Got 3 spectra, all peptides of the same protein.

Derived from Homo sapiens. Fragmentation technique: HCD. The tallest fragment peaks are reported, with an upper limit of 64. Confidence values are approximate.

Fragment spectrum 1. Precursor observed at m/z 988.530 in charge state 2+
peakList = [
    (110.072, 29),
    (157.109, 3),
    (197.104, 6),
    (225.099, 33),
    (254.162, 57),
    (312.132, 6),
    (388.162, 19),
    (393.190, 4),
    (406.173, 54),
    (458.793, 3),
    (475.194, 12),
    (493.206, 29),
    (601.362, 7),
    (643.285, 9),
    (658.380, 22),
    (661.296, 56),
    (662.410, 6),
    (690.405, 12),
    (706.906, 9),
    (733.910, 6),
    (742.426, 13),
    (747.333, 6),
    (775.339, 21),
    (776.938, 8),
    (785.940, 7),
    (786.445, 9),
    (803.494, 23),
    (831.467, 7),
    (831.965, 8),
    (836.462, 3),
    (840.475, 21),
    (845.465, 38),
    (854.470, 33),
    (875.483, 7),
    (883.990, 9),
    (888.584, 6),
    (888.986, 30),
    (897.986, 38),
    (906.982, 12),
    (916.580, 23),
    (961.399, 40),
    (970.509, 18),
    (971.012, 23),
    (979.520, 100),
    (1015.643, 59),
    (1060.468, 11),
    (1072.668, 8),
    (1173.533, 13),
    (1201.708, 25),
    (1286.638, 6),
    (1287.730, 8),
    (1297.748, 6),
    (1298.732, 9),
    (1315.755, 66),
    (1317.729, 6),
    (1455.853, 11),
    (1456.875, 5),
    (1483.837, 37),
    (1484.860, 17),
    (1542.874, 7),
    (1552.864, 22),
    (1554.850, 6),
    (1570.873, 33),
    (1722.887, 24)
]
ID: RPHLSVILVGENPASHSY (confident, 99%)
Assignments: 979.520 = precursor-18^2+ | 1315.755 = b(12) | 1015.643 = b(9) | 254.162 = b(2) | 661.296 = y(6) | 406.173 = y(3) | 961.399 = y(9) | 897.986 = b(17)^2+ | 845.465 = b(16)-18^2+ | 1483.837 = b(14) | 854.470 = b(16)^2+ | 1570.873 = b(15) | 225.099 = internal-SH | 888.986 = b(17)-18^2+ | 110.072 = Imm-H | 493.206 = y(4) | 1201.708 = b(11) | 1722.887 = y(16) | 916.580 = b(8) | 803.494 = b(7) | 1552.864 = b(15)-18 | 658.380 = b(12)^2+ | 775.339 = y(7) | 388.162 = y(3)-18 | 742.426 = b(14)^2+ | 475.194 = y(4)-18 | 690.405 = b(6) | 1060.468 = y(10) | 1455.853 = a(14) | 643.285 = y(6)-18 | 1298.732 = b(12)-17 | 706.906 = b(13)^2+ | 786.445 = b(15)^2+ isotope | 776.938 = b(15)-18^2+ | 1072.668 = b(10) | 601.362 = b(11)^2+ | 785.940 = b(15)^2+ | 1542.874 = a(15) | 312.132 = internal-SHS | 888.584 = a(8) | 662.410 = a(6) | 197.104 = internal-SH-28 | 1286.638 = y(12) | 1297.748 = b(12)-18 | 733.910 = b(14)-17^2+ | 393.190 = internal-PASH

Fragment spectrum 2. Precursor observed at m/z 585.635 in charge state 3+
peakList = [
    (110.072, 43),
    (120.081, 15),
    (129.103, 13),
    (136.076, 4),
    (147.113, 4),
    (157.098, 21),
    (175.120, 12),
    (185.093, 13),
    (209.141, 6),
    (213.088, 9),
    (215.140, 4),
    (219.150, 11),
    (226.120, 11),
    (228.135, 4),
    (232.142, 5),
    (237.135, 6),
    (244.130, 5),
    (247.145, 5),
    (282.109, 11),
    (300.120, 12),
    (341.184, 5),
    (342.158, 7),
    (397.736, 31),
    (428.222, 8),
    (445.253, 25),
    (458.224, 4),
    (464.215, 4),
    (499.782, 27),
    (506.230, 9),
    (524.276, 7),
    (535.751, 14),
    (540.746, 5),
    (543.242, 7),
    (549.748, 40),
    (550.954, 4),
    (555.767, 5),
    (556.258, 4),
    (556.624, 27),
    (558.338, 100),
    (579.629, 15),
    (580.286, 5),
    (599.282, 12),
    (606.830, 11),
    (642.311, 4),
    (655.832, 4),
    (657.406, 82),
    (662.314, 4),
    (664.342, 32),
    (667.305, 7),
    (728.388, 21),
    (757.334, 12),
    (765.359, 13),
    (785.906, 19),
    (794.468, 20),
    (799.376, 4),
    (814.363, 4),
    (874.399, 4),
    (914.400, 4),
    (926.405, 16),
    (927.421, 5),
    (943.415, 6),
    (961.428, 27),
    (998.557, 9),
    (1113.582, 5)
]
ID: SPDKDVDGFHVINVGR (confident, 99%)
Assignments: 558.338 = y(5) | 657.406 = y(6) | 110.072 = Imm-H | 549.748 = b(10)^2+ | 664.342 = y(12)^2+ | 397.736 = y(7)^2+ | 961.428 = b(9) | 499.782 = y(9)^2+ | 556.624 = y(15)^3+ | 445.253 = y(4) | 157.098 = a(2) | 728.388 = y(13)^2+ | 794.468 = y(7) | 785.906 = y(14)^2+ | 120.081 = Imm-F | 579.629 = precursor-18^3+ | 185.093 = b(2) | 599.282 = b(11)^2+ | 757.334 = b(7) | 175.120 = y(1) | 300.120 = b(3) | 606.830 = y(11)^2+ | 282.109 = b(3)-18 | 998.557 = y(9) | 213.088 = internal-PD | 342.158 = internal-GFH | 524.276 = y(14)^3+ | 543.242 = b(5) | 237.135 = internal-HV | 943.415 = b(9)-18 | 209.141 = internal-HV-28 | 244.130 = internal-DK | 232.142 = y(2) | 341.184 = internal-PDK | 540.746 = b(10)-18^2+ | 1113.582 = y(10) | 814.363 = b(8) | 458.224 = internal-DKDV | 228.135 = internal-IN | 642.311 = b(6)

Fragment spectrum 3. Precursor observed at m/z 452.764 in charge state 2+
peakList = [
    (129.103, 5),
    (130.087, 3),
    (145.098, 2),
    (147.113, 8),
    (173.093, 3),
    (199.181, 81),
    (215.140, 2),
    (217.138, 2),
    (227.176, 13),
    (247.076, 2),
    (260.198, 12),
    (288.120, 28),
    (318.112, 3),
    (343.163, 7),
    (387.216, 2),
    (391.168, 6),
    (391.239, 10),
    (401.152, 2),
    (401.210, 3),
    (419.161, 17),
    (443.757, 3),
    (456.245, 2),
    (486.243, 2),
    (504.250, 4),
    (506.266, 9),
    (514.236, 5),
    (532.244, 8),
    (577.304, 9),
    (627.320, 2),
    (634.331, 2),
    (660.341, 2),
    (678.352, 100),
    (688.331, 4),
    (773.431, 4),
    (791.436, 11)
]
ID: LITADMIK (confident, 99%)
Assignments: 678.352 = y(6) | 199.181 = a(2) | 288.120 = internal-TAD | 419.161 = internal-TADM | 227.176 = b(2) | 260.198 = y(2) | 791.436 = y(7) | 391.239 = y(3) | 577.304 = y(5) | 506.266 = y(4) | 147.113 = y(1) | 129.103 = y(1)-18 | 773.431 = y(7)-18 | 130.087 = y(1)-17 | 173.093 = internal-TA | 443.757 = precursor-18^2+ | 318.112 = internal-ADM | 627.320 = b(6)-18 | 387.216 = y(7)-18^2+ | 660.341 = y(6)-18 | 247.076 = internal-DM | 145.098 = internal-TA-28 | 215.140 = internal-IT

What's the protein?
Bifunctional methylenetetrahydrofolate dehydrogenase/cyclohydrolase, mitochondrial (MTHFD2, P13995).

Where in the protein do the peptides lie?
RPHLSVILVGENPASHSY (67-84), SPDKDVDGFHVINVGR (149-164), LITADMIK (259-266).

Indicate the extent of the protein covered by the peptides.
12% of the sequence (42 out of 350 residues).